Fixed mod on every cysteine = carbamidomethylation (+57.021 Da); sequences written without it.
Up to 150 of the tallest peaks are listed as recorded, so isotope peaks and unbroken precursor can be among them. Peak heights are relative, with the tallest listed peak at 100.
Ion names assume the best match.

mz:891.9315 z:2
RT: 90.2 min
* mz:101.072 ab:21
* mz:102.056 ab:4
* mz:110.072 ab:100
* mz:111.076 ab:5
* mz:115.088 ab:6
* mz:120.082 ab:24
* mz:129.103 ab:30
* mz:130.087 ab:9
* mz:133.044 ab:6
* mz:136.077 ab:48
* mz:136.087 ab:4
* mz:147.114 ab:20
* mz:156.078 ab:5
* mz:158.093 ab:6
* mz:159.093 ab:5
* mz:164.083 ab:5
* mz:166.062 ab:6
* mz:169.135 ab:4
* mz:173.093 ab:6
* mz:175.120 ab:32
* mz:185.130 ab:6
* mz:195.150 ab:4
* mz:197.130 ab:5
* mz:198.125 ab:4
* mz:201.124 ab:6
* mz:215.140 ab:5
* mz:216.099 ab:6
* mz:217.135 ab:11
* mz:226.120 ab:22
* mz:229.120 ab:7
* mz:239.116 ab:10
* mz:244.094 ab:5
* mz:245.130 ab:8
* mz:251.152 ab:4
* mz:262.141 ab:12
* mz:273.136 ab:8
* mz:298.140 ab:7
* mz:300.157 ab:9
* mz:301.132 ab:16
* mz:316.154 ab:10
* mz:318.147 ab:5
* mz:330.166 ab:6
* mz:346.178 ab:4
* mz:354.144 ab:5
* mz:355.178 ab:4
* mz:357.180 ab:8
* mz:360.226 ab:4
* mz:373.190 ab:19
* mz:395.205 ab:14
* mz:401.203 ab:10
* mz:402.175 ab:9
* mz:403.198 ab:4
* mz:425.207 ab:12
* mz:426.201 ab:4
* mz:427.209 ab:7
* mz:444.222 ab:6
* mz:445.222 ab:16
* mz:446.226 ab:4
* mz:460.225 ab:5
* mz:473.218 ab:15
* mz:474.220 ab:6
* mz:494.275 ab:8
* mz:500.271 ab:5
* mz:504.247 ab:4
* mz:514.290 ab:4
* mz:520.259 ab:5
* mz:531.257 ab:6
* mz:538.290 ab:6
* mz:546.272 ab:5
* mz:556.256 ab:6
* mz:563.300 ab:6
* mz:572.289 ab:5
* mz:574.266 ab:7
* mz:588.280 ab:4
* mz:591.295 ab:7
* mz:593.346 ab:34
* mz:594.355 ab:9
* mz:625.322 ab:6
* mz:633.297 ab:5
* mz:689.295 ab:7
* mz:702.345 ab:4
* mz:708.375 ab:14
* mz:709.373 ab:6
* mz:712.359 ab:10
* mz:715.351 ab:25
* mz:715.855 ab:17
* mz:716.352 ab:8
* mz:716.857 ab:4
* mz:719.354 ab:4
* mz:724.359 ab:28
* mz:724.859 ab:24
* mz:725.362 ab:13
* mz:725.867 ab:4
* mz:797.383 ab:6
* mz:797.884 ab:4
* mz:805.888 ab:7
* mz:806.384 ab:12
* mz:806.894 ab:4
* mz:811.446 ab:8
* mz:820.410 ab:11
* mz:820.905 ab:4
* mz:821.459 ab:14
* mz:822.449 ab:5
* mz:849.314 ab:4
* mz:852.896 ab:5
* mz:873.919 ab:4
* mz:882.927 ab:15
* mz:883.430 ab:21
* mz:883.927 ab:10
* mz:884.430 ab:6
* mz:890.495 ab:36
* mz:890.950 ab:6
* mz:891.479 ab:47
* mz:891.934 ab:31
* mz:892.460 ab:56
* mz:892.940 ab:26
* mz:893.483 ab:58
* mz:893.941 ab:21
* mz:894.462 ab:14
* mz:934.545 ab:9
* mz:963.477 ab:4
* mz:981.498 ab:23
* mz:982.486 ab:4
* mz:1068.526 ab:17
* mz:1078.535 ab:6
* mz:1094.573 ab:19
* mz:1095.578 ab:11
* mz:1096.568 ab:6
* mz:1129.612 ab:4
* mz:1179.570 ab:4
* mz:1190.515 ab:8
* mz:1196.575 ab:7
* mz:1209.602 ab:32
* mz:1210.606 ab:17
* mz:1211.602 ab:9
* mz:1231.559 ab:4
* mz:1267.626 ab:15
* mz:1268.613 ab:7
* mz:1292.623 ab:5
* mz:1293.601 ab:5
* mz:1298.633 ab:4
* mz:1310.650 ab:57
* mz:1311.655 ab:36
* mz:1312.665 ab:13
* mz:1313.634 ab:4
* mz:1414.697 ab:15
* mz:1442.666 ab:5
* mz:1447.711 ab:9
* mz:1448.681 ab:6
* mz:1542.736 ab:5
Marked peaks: 175.120 [y1 +R]; 395.205 [y3 +GY]; 494.275 [y4 +V]; 593.346 [y5 +V]; 708.375 [y6 +D]; 821.459 [y7 +I]; 934.545 [y8 +I]; 1094.573 [y9 +C]; 1209.602 [y10 +D]; 1310.650 [y11 +T]; 1447.711 [y12 +H]; 724.359 [y12^2]; 805.888 [y13^2 +Y]; 173.093 [b2 +AT]; 473.218 [b4 +YH]; 574.266 [b5 +T]; 689.295 [b6 +D]; 1190.515 [b10]; 158.093 [y1-NH3]; 715.351 [y12-H2O^2]; 797.383 [y13-NH3^2]; 318.147 [b3-H2O]; 556.256 [b5-H2O]; 445.222 [a4]; 546.272 [a5]; 882.927 [precursor-H2O^2]; 891.934 [precursor^2]; 201.124 [internal-ID-CO]; 229.120 [internal-ID]; 239.116 [internal-HT]; 273.136 [internal-YH-CO]; 301.132 [internal-YH]; 354.144 [internal-HTD]; 110.072 [imm H]; 133.044 [imm C(cam)]; 136.077 [imm Y]; 111.076 [imm H+i]; 446.226 [a4+i]; 474.220 [b4+i]; 709.373 [y6+i]; 715.855 [y12-H2O^2+i]; 716.352 [y12-H2O^2+2i]; 716.857 [y12-H2O^2+3i]; 724.859 [y12^2+i]; 725.362 [y12^2+2i]; 725.867 [y12^2+3i]; 797.884 [y13-NH3^2+i]; 806.384 [y13^2+i]; 883.430 [precursor-H2O^2+i]; 883.927 [precursor-H2O^2+2i]; 884.430 [precursor-H2O^2+3i]; 1095.578 [y9+i]; 1210.606 [y10+i]; 1211.602 [y10+2i]; 1311.655 [y11+i]; 1312.665 [y11+2i]
Top candidate: ATYHTDCIIDVVGYR
Match confidence: near certain, 99%
Elemental formula: C78H119N21O25S
Error: +4.4 ppm
Cleavages seen: 12 of 14
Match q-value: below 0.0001
Taxon: Candida albicans
Order taken from the database: A1-T2, G13-Y14

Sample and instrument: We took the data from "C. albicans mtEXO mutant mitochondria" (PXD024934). The analysed material came from Candida albicans. Sample details: material: isolated mitochondria; extract: FASP trypsin digest. Digestion was done with trypsin. Mass spectrometer: LTQ Orbitrap Elite. Fragmentation method: HCD.